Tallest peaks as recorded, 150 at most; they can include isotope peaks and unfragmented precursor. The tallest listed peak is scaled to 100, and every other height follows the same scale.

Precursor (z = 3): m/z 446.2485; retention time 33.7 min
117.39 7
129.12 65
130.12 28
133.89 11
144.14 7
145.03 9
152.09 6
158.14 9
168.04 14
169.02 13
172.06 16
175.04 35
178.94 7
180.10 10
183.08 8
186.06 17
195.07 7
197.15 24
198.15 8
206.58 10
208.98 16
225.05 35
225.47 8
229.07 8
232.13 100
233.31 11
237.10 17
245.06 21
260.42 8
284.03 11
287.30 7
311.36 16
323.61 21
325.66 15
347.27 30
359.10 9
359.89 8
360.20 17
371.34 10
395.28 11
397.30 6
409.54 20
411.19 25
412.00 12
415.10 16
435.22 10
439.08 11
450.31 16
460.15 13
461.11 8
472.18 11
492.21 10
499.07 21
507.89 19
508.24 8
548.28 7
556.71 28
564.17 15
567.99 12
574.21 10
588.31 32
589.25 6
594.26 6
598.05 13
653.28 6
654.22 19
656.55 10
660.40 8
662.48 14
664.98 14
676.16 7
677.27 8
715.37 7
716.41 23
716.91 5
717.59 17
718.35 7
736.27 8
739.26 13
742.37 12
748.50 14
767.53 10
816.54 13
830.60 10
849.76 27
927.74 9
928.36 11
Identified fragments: 175.04 [y1] | 225.05 [b2] | 232.13 [y2] | 311.36 [b6^2] | 347.27 [y3] | 411.19 [b4] | 460.15 [y4] | 508.24 [b5] | 588.31 [y5] | 589.25 [y5 isotope] | 716.41 [y6]
First choice: SHVSPIKQLN[Deamidated]GR
Estimated confidence: confident, 99%
Mods: deamidation on N10
Molecular formula: C57H97N19O18
Calculated monoisotopic mass: 1335.7259 Da
Cleavages seen: 9 of 11
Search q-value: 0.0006
Precursor neutral mass: 1335.724 Da
Order taken from the database: S1-H2, V3-S4

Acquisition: Organism(s): Mus musculus. Proteolytic enzyme: trypsin. Fragments were measured at unit resolution, so match them within 0.5 m/z.